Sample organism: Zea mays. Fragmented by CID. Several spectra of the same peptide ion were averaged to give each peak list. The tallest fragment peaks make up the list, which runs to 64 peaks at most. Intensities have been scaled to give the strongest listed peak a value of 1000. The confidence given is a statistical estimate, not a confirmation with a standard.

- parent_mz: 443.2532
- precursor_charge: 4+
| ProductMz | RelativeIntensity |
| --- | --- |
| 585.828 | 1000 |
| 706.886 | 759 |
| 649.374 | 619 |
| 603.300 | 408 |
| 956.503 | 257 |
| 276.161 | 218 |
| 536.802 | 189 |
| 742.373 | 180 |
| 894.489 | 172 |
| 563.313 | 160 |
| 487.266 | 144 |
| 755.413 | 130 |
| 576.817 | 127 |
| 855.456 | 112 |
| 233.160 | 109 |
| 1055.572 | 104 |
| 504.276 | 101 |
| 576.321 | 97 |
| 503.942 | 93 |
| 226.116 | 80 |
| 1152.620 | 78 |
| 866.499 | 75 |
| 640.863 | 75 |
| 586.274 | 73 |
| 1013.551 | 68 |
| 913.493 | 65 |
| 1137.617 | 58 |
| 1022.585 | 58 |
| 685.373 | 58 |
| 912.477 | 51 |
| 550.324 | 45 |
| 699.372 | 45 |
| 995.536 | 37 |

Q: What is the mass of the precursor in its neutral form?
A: In daltons, 1768.984, from (m/z − 1.00728) × 4.

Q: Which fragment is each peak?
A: a2 233.160 | y2 276.161 | y8²⁺ 487.266 | y13³⁺ 503.942 | y13³⁺ isotope 504.276 | y9²⁺ 536.802 | y10-H2O²⁺ 576.321 | y10-NH3²⁺ 576.817 | y5-NH3 586.274 | y5 603.300 | y11-NH3²⁺ 640.863 | y11²⁺ 649.374 | y12²⁺ 706.886 | y6-NH3 742.373 | y13²⁺ 755.413 | y7-NH3 855.456 | y8-NH3 956.503 | y9-NH3 1055.572 | y10-NH3 1152.620

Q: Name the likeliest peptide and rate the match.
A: IFPDKPVTIRPTETR [near certain, 99%]

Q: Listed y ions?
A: y2, y5, y8, y9, y11, y12 and y13.

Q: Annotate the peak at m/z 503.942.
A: Identity of m/z 503.942: y13³⁺ - the last 13 residues (PDKPVTIRPTETR), charge 3+.

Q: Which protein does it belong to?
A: Large ribosomal subunit protein uL16c (rpl16, P08528), residues 68 to 82.